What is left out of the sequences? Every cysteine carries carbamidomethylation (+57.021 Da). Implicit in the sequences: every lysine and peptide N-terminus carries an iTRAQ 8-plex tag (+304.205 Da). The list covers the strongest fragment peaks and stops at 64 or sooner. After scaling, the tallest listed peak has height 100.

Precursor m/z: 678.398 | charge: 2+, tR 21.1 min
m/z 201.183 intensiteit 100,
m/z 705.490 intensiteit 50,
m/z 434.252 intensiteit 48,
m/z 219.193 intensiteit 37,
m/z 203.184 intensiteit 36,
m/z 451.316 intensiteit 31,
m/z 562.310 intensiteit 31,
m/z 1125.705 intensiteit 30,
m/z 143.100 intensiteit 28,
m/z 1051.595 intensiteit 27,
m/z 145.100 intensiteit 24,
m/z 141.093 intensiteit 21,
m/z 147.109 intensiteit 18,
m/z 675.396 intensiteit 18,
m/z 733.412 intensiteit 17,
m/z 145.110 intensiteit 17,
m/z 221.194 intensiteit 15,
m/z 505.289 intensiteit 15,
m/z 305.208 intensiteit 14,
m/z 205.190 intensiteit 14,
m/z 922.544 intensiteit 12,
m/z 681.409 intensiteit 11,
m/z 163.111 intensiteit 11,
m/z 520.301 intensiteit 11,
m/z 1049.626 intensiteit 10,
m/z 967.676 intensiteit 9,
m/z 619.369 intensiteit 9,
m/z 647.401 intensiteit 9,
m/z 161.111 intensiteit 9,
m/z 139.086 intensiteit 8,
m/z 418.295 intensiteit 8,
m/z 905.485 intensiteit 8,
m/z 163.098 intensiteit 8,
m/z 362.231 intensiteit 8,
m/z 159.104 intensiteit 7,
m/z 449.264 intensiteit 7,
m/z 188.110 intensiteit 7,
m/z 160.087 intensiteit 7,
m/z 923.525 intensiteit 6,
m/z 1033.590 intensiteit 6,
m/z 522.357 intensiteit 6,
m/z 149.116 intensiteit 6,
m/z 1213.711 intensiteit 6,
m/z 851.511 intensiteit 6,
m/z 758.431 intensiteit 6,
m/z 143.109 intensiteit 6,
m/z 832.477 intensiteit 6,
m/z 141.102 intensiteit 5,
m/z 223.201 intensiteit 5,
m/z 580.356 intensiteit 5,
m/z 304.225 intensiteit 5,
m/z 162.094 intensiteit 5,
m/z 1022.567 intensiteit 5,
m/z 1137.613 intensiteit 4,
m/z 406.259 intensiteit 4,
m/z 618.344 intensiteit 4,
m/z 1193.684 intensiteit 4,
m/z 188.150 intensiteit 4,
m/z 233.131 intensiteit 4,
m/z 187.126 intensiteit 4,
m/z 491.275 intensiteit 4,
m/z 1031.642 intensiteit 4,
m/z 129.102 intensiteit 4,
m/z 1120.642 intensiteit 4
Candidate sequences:
1) EAGITEK: 0.99
Matched intensity: 25% | Protein match: Triosephosphate isomerase (TPI1, P60174) | Protein positions: 136-142 | Taxon: Homo sapiens | Neutral mass: 1354.781 Da | Order not shown by the fragments: none
Matched peaks: 305.208 whole tag; 406.259 a1; 434.252 b1; 451.316 y1; 505.289 b2; 562.310 b3; 580.356 y2; 647.401 a4; 675.396 b4; 681.409 y3; 758.431 b5-H2O; 851.511 y5; 905.485 b6; 922.544 y6

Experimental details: Sample from Homo sapiens. Sample details: material: uterosacral ligament connective tissue. Enzyme: trypsin. Spectra from Q Exactive.